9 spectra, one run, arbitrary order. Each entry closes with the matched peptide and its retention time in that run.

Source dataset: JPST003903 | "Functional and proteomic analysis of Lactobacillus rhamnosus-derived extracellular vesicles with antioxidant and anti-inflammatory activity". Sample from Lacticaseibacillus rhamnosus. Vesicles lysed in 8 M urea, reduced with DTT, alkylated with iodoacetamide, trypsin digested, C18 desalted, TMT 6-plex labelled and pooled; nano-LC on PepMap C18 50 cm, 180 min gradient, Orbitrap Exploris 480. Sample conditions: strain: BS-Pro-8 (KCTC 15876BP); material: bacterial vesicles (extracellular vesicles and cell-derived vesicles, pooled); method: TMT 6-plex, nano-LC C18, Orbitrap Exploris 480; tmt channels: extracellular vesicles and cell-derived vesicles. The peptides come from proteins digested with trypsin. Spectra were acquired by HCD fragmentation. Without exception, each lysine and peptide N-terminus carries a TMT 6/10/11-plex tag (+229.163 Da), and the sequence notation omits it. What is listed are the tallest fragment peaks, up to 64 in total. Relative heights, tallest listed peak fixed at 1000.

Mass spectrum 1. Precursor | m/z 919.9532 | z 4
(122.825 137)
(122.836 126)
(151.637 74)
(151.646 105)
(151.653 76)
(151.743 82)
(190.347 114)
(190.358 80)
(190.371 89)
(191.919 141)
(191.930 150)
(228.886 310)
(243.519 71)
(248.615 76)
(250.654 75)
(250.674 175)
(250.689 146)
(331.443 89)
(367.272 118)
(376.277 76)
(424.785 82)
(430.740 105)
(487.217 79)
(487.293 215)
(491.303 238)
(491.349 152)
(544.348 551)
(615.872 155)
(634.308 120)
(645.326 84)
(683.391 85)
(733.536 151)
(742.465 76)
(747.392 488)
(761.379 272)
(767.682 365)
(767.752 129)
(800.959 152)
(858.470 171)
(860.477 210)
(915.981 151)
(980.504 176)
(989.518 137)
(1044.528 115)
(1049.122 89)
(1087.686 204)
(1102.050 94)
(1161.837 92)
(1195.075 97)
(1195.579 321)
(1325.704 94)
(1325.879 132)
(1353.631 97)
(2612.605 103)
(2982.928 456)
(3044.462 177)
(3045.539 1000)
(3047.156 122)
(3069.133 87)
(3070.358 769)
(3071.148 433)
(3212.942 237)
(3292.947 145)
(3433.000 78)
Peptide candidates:
1) M(+15.99)ADAIIEGNQGEDQEDDQEQQPAADKK - near certain, 99%
Identified fragments: 376.277 y1+, 733.536 y2+, 367.272 y2++, 424.785 y3++, 1087.686 y6+, 544.348 y6++, 800.959 y10++, 858.470 y11++, 915.981 y12++, 980.504 y13++, 1044.528 y14++, 1102.050 y15++, 1195.075 y17++, 634.308 b4+, 747.392 b5+, 860.477 b6+, 989.518 b7+, 683.391 b5-CH4SO+
RT (min): 71.6

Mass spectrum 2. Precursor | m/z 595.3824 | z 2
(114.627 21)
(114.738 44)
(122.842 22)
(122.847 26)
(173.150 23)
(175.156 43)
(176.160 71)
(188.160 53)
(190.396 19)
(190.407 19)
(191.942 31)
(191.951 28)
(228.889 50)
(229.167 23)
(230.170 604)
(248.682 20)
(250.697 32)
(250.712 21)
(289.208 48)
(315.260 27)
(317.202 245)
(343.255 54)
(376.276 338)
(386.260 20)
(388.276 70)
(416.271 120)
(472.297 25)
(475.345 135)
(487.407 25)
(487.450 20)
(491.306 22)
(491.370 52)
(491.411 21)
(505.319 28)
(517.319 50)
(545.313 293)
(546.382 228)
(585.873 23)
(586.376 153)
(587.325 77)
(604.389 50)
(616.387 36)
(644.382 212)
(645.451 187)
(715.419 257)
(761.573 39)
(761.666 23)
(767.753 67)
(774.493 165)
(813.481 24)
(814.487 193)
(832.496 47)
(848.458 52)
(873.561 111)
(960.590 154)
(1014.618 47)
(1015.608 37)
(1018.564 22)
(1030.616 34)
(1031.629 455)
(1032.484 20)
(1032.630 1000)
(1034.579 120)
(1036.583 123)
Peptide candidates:
1) SVEVAVK - near certain, 99%
Identified fragments: 376.276 y1+, 475.345 y2+, 546.382 y3+, 645.451 y4+, 774.493 y5+, 873.561 y6+, 317.202 b1+, 416.271 b2+, 545.313 b3+, 644.382 b4+, 715.419 b5+, 814.487 b6+, 289.208 a1+, 388.276 a2+, 517.319 a3+, 616.387 a4+, 586.376 precursor-H2O++, 230.170 tag ion
RT (min): 68.6

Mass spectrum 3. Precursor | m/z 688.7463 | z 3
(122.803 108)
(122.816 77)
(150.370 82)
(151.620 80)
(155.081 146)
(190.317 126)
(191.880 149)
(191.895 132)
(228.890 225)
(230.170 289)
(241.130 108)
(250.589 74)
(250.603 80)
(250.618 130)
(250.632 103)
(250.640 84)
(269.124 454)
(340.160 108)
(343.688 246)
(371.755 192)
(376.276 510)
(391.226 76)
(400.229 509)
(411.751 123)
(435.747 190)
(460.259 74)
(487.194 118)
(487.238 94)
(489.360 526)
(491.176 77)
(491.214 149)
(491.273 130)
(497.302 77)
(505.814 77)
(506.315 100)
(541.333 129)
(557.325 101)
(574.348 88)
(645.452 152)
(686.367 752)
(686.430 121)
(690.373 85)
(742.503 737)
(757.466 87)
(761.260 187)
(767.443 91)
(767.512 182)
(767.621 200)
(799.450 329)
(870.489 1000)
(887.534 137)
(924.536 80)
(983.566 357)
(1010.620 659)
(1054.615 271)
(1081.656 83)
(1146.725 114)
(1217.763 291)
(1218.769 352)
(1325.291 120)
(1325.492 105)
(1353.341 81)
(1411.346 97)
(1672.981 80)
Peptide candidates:
1) AANAELAIAPGNPGVIK - near certain, 99%
Identified fragments: 376.276 y1+, 489.360 y2+, 645.452 y4+, 742.503 y5+, 371.755 y5++, 1010.620 y8+, 505.814 y8++, 1081.656 y9+, 541.333 y9++, 557.325 b4+, 686.367 b5+, 799.450 b6+, 870.489 b7+, 983.566 b8+, 1054.615 b9+, 497.302 y8-NH3++, 155.081 internal-PG, 269.124 internal-PGN, 340.160 internal-APGN, 230.170 tag ion
RT (min): 111.1

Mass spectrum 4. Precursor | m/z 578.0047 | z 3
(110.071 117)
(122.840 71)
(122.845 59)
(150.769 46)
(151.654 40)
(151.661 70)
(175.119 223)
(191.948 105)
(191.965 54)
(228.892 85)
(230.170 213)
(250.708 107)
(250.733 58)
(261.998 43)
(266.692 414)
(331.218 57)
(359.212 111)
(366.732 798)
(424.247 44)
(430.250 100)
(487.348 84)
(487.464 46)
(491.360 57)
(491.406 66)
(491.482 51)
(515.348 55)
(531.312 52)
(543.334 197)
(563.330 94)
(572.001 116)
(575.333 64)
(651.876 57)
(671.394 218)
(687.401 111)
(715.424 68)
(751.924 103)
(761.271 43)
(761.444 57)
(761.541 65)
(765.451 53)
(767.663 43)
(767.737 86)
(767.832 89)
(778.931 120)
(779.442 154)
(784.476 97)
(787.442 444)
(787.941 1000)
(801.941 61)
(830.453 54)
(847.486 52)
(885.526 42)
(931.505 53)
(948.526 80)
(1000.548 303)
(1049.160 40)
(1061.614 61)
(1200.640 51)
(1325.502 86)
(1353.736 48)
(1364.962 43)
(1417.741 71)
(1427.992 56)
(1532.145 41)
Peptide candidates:
1) EALQLTDAEKR - near certain, 99%
Identified fragments: 175.119 y1+, 266.692 y2++, 331.218 y3++, 366.732 y4++, 847.486 y5+, 424.247 y5++, 948.526 y6+, 1061.614 y7+, 531.312 y7++, 651.876 y9++, 687.401 y10++, 359.212 b1+, 430.250 b2+, 543.334 b3+, 671.394 b4+, 784.476 b5+, 885.526 b6+, 1000.548 b7+, 1200.640 b9+, 779.442 b10++, 715.424 y4-NH3+, 830.453 y5-NH3+, 931.505 y6-NH3+, 572.001 precursor-H2O+++, 230.170 tag ion
RT (min): 68.6

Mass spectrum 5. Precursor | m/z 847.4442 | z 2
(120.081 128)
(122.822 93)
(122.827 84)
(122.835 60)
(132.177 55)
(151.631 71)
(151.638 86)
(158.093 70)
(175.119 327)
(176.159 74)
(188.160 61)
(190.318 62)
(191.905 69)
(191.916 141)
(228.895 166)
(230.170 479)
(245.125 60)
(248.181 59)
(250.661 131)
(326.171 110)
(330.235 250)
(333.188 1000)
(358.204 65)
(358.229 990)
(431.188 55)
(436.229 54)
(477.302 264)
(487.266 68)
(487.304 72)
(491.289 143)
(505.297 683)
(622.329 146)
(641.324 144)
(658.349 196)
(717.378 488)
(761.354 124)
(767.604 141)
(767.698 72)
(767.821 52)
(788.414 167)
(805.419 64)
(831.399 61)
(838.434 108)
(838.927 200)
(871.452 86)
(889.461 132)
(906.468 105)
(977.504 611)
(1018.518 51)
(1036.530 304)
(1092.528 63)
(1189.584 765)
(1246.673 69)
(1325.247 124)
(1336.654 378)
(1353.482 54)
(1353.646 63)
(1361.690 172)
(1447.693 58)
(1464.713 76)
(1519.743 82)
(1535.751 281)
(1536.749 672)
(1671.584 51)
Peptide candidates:
1) QFPDATFPIDASR - near certain, 99%
Identified fragments: 175.119 y1+, 333.188 y3+, 658.349 y6+, 805.419 y7+, 906.468 y8+, 977.504 y9+, 1092.528 y10+, 1189.584 y11+, 1336.654 y12+, 358.229 b1+, 505.297 b2+, 717.378 b4+, 788.414 b5+, 889.461 b6+, 1036.530 b7+, 1246.673 b9+, 1361.690 b10+, 158.093 y1-NH3+, 245.125 y2-NH3+, 431.188 y4-NH3+, 641.324 y6-NH3+, 871.452 b6-H2O+, 1018.518 b7-H2O+, 330.235 a1+, 477.302 a2+, 838.434 precursor-H2O++, 838.927 precursor-NH3++, 326.171 internal-PID, 120.081 imm F, 230.170 tag ion
RT (min): 117.0

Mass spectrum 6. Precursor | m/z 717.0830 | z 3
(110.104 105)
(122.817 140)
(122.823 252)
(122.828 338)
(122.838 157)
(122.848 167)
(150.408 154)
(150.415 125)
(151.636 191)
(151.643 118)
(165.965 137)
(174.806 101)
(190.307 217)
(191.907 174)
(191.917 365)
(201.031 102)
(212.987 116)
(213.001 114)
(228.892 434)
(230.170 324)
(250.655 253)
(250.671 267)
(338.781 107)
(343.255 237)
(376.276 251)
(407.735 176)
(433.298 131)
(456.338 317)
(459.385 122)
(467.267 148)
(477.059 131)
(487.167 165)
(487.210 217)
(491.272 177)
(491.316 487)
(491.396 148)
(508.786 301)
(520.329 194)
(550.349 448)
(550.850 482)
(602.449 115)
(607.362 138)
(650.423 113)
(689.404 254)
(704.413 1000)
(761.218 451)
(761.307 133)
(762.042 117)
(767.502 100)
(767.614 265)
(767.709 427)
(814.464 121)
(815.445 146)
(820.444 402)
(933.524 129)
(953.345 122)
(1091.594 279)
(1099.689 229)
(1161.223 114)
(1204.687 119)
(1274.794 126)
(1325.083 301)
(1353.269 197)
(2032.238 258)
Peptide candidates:
1) STTIGMLTGLIQPSSGK - near certain, 99%
Identified fragments: 376.276 y1+, 433.298 y2+, 520.329 y3+, 607.362 y4+, 704.413 y5+, 689.404 b5+, 820.444 b6+, 933.524 b7+, 1091.594 b9+, 1204.687 b10+, 814.464 y6-H2O+, 815.445 y6-NH3+, 407.735 y6-H2O++, 230.170 tag ion
RT (min): 141.3

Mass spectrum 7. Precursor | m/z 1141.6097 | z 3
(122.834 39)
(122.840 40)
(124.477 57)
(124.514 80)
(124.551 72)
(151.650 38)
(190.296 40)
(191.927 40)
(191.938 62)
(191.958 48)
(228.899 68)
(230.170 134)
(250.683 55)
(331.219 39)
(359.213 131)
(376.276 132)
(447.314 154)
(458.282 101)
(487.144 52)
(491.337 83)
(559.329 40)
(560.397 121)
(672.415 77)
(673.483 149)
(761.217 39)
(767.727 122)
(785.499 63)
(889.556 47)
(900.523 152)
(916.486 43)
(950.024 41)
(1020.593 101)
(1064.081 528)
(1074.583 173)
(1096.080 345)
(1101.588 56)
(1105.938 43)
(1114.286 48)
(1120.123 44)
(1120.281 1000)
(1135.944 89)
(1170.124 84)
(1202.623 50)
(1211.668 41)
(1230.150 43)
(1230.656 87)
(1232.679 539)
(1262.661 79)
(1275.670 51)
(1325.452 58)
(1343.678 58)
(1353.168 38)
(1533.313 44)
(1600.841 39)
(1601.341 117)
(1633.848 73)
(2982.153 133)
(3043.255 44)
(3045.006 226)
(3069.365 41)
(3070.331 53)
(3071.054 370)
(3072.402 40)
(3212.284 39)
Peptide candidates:
1) EVTLLDM(+15.99)IDRPLGTYLDPDMTDILAK - near certain, 99%
Identified fragments: 376.276 y1+, 447.314 y2+, 560.397 y3+, 673.483 y4+, 889.556 y6+, 1020.593 y7+, 1232.679 y9+, 1074.583 y17++, 359.213 b1+, 458.282 b2+, 559.329 b3+, 672.415 b4+, 785.499 b5+, 900.523 b6+, 1275.670 b9+, 1096.080 b17++, 1211.668 b9-CH4SO+, 331.219 a1+, 1120.281 precursor-CH4SO+++, 1135.944 precursor-NH3+++, 230.170 tag ion
RT (min): 153.7

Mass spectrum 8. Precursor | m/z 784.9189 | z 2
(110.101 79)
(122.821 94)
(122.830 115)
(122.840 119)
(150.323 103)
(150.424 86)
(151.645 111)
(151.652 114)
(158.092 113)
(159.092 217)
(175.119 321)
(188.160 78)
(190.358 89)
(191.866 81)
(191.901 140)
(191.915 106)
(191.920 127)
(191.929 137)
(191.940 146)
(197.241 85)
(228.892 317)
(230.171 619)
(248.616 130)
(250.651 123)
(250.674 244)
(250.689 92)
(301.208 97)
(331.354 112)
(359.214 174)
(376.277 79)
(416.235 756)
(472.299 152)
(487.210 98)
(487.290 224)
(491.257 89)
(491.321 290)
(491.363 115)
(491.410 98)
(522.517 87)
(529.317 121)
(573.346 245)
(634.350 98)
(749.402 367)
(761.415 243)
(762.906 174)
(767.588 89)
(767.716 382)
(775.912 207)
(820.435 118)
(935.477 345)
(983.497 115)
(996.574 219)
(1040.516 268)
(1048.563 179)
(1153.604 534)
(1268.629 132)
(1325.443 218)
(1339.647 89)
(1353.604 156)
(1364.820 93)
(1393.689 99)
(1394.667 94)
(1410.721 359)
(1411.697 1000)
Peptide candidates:
1) ADIGYWLTSSAR - near certain, 99%
Identified fragments: 175.119 y1+, 634.350 y6+, 820.435 y7+, 983.497 y8+, 1040.516 y9+, 1153.604 y10+, 1268.629 y11+, 301.208 b1+, 416.235 b2+, 529.317 b3+, 749.402 b5+, 935.477 b6+, 1048.563 b7+, 158.092 y1-NH3+, 775.912 precursor-H2O++, 159.092 imm W, 230.171 tag ion
RT (min): 126.3

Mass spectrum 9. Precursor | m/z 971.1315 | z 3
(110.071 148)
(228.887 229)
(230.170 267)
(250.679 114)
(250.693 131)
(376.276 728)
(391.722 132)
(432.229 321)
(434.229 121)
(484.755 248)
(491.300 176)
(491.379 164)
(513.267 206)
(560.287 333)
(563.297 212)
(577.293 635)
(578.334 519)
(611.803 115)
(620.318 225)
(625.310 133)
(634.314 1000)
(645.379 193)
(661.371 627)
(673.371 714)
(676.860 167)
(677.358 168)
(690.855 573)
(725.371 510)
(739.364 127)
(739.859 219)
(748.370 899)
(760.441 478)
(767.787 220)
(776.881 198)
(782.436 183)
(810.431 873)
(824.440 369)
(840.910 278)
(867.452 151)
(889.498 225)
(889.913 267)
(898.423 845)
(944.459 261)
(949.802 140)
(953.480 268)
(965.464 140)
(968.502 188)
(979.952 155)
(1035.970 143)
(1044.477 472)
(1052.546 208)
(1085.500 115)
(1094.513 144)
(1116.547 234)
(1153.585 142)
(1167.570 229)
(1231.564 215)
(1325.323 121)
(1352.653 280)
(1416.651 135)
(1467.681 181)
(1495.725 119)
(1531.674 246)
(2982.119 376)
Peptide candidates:
1) SDQLHGTGQNIDGQDYEVM(+15.99)SDK - near certain, 99%
Identified fragments: 376.276 y1+, 491.300 y2+, 578.334 y3+, 725.371 y4+, 824.440 y5+, 953.480 y6+, 1116.547 y7+, 1231.564 y8+, 1416.651 y10+, 1531.674 y11+, 432.229 b2+, 560.287 b3+, 673.371 b4+, 810.431 b5+, 867.452 b6+, 434.229 b6++, 968.502 b7+, 484.755 b7++, 513.267 b8++, 1153.585 b9+, 577.293 b9++, 634.314 b10++, 690.855 b11++, 1495.725 b12+, 748.370 b12++, 776.881 b13++, 840.910 b14++, 898.423 b15++, 979.952 b16++, 1044.477 b17++, 661.371 y4-CH4SO+, 760.441 y5-CH4SO+, 1052.546 y7-CH4SO+, 1167.570 y8-CH4SO+, 1352.653 y10-CH4SO+, 1467.681 y11-CH4SO+, 625.310 b10-H2O++, 739.364 b12-H2O++, 739.859 b12-NH3++, 889.913 b15-NH3++, 1035.970 b17-NH3++, 1085.500 b18-NH3++, 645.379 a4+, 782.436 a5+, 949.802 precursor-CH4SO+++, 110.071 imm H, 230.170 tag ion
RT (min): 67.6